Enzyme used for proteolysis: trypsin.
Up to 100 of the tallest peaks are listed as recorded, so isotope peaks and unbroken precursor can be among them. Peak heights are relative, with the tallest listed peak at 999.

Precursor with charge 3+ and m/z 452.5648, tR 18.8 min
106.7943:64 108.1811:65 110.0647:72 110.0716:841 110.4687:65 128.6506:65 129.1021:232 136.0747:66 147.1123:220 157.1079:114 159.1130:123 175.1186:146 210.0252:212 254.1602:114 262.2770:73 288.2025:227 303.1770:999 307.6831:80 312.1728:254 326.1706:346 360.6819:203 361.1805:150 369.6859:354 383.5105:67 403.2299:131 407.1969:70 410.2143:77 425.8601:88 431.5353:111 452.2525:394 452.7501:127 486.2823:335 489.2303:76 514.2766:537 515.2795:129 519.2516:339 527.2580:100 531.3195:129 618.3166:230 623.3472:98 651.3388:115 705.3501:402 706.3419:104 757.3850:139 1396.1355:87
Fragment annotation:
y1 +R	175.1186
y2 +Q	303.1770
y4 +TD	519.2516
y5 +V	618.3166
y6 +S	705.3501
b2 +RP	254.1602
b4 +PY	514.2766
b5 +H	651.3388
b5^2	326.1706
b6^2 +S	369.6859
b9^2 +VTD	527.2580
y1-18	157.1079
b6-18^2	360.6819
b7-18^2	410.2143
a4	486.2823
H immonium	110.0716
Y immonium	136.0747
b6-18^2 13C	361.1805
b4 13C	515.2795
Call: RPPYHSVTDQR (99%)
PTMs: none
Calculated monoisotopic mass: 1354.6742 Da
Mass error: -1.2 ppm
Explained intensity: 62%
Cleavages seen: 7 of 10
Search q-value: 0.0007
Specificity: one end was not made by the enzyme
Stretches of unproven order: R1-P2, P3-Y4, T8-D9